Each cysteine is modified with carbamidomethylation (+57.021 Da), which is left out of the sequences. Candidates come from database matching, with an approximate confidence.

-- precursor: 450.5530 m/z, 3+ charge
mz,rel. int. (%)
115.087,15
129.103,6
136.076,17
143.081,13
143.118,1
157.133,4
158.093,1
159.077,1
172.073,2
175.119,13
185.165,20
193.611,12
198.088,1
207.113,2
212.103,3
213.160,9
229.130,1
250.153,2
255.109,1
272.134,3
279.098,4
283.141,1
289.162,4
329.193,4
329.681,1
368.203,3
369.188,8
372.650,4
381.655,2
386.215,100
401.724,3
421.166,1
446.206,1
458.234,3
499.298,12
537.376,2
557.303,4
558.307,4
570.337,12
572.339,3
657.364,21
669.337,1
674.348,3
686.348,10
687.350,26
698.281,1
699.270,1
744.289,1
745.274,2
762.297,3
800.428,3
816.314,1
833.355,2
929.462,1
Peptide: AAYDNGTSAIPNR
Assignment confidence: almost certain, 99%
Elemental formula: C56H88N18O21
Theoretical neutral mass: 1348.6371 Da
Mass error: +0.0 ppm
Intensity explained: 67%
Bond coverage: 8 of 12
What each peak is:
  175.119 y(1)
  289.162 y(2)
  386.215 y(3)
  193.611 y(3)++
  499.298 y(4)
  250.153 y(4)++
  570.337 y(5)
  657.364 y(6)
  329.193 y(6)++
  143.081 b(2)
  421.166 b(4)
  158.093 y(1)-NH3
  272.134 y(2)-NH3
  368.203 y(3)-H2O
  369.188 y(3)-NH3
  762.297 b(8)-H2O
  115.087 a(2)
  159.077 int. GT
  172.073 int. NG
  212.103 int. PN
  279.098 int. YD
  136.076 Y immonium

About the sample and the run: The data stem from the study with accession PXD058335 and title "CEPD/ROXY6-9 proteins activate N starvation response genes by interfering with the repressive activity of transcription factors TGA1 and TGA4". This sample is of Arabidopsis thaliana origin. Sample conditions: strain: Col-0; material: root; treatment: biotin 150 µM, 1 h; extract: streptavidin pull-down of biotinylated proteins. The sample was digested using trypsin. Mass spectrometer used: Q Exactive HF. Processing: isotope clusters collapsed and converted to charge 1; other peaks left as measured.